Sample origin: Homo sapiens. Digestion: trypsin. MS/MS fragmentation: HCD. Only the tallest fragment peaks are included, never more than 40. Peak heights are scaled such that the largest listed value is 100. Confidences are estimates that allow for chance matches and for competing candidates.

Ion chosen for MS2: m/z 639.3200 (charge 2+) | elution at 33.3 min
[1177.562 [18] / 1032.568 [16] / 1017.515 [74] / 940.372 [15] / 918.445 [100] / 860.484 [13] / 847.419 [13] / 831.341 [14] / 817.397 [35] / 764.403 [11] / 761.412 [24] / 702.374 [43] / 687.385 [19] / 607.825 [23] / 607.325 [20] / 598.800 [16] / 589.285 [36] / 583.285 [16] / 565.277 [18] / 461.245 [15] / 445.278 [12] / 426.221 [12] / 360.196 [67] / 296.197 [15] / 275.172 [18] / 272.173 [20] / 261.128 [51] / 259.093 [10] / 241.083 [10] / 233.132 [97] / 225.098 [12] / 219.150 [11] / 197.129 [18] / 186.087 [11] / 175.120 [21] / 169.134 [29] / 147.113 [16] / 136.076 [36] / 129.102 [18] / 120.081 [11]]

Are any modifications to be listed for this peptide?
Yes. Reportable: oxidation on M1.

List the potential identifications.
1) M[Oxidation]IVTDIYNHR - 0.99

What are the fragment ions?
175.120: y1, 426.221: y3, 589.285: y4, 702.374: y5, 817.397: y6, 918.445: y7, 1017.515: y8, 261.128: b2, 360.196: b3, 461.245: b4, 197.129: b2-CH4SO, 296.197: b3-CH4SO, 233.132: a2, 607.325: parent-CH4SO++, 136.076: Imm-Y, 607.825: parent-CH4SO++ iso1

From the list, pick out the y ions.
y1, y3, y4, y5, y6, y7 and y8.

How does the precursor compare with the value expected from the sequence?
Expected m/z 639.3190; deviation +1.6 ppm.

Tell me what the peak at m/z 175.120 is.
The annotation at m/z 175.120 is y1, which stands for the last residue (R), charge 1+.